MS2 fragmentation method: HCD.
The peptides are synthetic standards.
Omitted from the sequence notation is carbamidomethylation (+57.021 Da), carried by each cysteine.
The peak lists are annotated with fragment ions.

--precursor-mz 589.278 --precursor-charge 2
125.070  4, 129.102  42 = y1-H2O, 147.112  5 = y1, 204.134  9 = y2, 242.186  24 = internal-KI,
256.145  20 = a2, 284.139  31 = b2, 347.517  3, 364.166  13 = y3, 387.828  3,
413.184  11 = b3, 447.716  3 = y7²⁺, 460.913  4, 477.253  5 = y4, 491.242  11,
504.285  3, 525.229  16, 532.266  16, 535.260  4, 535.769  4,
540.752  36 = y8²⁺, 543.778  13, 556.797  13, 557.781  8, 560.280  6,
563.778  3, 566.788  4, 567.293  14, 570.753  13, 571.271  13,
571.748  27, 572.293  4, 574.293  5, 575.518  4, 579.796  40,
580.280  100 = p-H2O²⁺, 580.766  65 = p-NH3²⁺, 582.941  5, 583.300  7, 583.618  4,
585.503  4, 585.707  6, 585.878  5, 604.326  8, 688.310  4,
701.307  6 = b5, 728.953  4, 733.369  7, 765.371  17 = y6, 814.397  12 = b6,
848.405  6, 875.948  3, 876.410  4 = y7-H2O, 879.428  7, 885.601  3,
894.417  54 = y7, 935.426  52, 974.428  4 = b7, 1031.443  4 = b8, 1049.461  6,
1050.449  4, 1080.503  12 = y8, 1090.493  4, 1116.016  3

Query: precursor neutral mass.
Multiplying (m/z − 1.00728) by 2 gives a neutral mass of 1176.541 Da.

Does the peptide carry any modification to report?
No, none to report.

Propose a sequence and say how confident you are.
PWECKICGK
Probability: 99%

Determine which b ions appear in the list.
b2, b3, b5, b6, b7 and b8.

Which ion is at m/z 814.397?
The m/z 814.397 peak is b6, meaning the first 6 residues (PWECKI), charge 1+.

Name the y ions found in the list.
y1, y2, y3, y4, y6, y7 and y8.

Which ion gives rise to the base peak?
The ion p-H2O²⁺ accounts for m/z 580.280: the whole peptide after loss of water.